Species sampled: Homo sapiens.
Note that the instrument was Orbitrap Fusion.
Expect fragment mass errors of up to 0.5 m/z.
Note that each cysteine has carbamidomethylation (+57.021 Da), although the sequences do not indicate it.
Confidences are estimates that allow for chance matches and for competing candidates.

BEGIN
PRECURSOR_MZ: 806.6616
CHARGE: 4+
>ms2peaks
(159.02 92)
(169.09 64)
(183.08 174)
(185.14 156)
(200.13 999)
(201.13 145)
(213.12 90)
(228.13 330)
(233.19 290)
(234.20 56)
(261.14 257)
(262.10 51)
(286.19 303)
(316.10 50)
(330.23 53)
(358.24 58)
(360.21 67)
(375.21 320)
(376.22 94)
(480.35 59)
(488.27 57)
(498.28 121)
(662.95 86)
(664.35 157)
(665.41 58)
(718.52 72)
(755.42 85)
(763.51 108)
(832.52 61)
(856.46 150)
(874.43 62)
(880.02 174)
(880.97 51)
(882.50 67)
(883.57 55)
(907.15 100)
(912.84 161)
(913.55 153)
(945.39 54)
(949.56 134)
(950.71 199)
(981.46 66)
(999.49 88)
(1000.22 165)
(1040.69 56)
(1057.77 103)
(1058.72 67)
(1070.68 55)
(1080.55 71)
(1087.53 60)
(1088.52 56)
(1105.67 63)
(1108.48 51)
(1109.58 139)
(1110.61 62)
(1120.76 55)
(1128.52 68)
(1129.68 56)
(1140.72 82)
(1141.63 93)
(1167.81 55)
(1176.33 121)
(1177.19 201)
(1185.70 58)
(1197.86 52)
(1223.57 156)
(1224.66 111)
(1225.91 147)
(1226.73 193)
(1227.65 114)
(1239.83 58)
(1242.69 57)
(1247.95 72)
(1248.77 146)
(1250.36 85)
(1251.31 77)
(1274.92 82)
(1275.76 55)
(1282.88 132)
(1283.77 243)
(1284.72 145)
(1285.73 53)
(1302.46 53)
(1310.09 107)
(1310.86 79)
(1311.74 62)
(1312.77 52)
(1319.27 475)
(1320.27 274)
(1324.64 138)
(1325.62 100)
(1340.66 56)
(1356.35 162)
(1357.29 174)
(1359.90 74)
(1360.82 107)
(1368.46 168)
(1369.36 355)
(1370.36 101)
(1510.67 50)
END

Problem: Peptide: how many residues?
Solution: 27 residues long.

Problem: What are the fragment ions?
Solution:
- y2 +MK(+8), 286.19
- y4 +PD, 498.28
- y5 +R(+10), 664.35
- y6 +V, 763.51
- y7 +W, 949.56
- y8 +C, 1109.58
- y9 +N, 1223.57
- y10 +T, 1324.64
- y10 2+, 662.95
- y19 2+, 1197.86
- y21 2+ +AT, 1283.77
- y21 3+, 856.46
- y22 2+ +A, 1319.27
- y22 3+, 880.02
- y23 3+ +V, 912.84
- b2 +NI, 228.13
- b3 +F, 375.21
- b4 +L, 488.27
- y22-H2O 2+, 1310.09
- b3-NH3, 358.24
- a2, 200.13
- b17 2+ or y24 3+, 950.71
- immonium W, 159.02
- b3 iso1, 376.22
- y5 iso1, 665.41
- y8 iso1, 1110.61
- y9 iso1, 1224.66
- y10 iso1, 1325.62

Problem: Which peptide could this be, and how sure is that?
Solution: NIFLVAATLR(+10)PETMFGQTNCWVR(+10)PDMK(+8)
Match confidence: firm, 99%

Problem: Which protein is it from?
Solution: Leucine--tRNA ligase, cytoplasmic (LARS1, Q9P2J5), residues 286 to 312.

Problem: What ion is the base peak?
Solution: The peak at m/z 200.13 belongs to a2, i.e. the first 2 residues (NI), charge 1+, minus CO.